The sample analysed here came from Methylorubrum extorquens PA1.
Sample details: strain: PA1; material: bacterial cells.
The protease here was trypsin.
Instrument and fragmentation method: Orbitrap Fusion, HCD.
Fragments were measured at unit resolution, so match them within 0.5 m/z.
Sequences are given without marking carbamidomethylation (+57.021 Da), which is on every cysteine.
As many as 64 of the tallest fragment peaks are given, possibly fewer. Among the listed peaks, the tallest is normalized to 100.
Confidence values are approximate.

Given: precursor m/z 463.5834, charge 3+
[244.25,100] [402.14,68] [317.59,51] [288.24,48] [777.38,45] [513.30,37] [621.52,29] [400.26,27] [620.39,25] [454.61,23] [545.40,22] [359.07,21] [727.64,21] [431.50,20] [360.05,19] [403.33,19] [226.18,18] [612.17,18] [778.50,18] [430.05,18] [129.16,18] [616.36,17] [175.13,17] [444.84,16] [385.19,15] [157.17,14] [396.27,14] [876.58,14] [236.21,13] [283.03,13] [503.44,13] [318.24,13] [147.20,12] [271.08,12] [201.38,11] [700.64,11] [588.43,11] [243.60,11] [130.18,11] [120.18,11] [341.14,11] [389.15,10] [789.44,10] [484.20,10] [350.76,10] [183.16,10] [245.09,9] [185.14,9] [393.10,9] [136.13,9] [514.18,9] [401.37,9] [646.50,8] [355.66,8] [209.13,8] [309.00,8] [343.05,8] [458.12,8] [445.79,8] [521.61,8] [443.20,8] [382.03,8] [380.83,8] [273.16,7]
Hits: {"MRNPYDVLGVPK": "99%"}
Mods: none
Precursor error: +0.1 ppm
From protein: DnaJ domain-containing protein (KEC54_24030, A0A2N9AKA5)
Residues: 1-12
Fragment ions: 129.16 = y1-H2O; 136.13 = immonium Y; 147.20 = y1; 226.18 = y2-H2O; 244.25 = y2; 288.24 = b2; 385.19 = b3-NH3; 389.15 = b6++; 400.26 = y4; 401.37 = y4 isotope; 402.14 = b3; 403.33 = b3 isotope; 513.30 = y5; 514.18 = y5 isotope; 727.64 = y7; 777.38 = b6; 778.50 = b6 isotope